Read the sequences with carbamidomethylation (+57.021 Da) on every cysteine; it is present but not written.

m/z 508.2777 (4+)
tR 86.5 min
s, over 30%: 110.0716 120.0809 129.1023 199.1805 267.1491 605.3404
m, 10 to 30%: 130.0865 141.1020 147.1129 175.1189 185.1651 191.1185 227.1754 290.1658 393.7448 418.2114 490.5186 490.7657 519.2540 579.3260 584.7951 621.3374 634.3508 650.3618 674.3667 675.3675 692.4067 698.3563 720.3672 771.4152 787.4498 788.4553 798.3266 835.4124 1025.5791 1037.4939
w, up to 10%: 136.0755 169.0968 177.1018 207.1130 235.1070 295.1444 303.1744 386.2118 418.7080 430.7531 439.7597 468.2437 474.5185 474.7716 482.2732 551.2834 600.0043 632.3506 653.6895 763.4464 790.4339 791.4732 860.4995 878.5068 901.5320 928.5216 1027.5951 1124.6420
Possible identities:
- APIRPDIVSFVHFEM(ox)KK [99%]
PTMs: oxidation on M15
Share of listed intensity explained: 45%
Bonds covered: 9 of 16
Protein: Large ribosomal subunit protein uL4 C-terminal domain-containing protein (DPMN_106586, A0A9D4QJX5)
Residues: 28-44
Observed mass: 2029.082 Da
Residues whose order the peaks leave open: I3-D6, S9-V11, E14-K16
Marked peaks:
m/z 110.0716: imm H
m/z 120.0809: imm F
m/z 129.1023: y1-H2O
m/z 130.0865: y1-NH3
m/z 141.1020: a2
m/z 147.1129: y1
m/z 169.0968: b2
m/z 386.2118: y6-CH4SO^2
m/z 418.2114: y6^2
m/z 482.2732: IRPD internal
m/z 490.5186: y16^4
m/z 490.7657: y16^4 iso1
m/z 551.2834: y4
m/z 579.3260: PIRPD internal
m/z 584.7951: y9^2
m/z 621.3374: y15^3
m/z 632.3506: b6-H2O
m/z 650.3618: b6
m/z 653.6895: y16^3
m/z 692.4067: PIRPDI internal
m/z 698.3563: y5
m/z 763.4464: b7
m/z 771.4152: y6-CH4SO
m/z 835.4124: y6

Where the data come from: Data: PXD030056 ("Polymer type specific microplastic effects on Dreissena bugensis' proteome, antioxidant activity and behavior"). The sample was taken from Dreissena rostriformis bugensis. The sample: material: digestive gland. Enzyme used for proteolysis: trypsin. Note that the instrument was Q Exactive HF-X.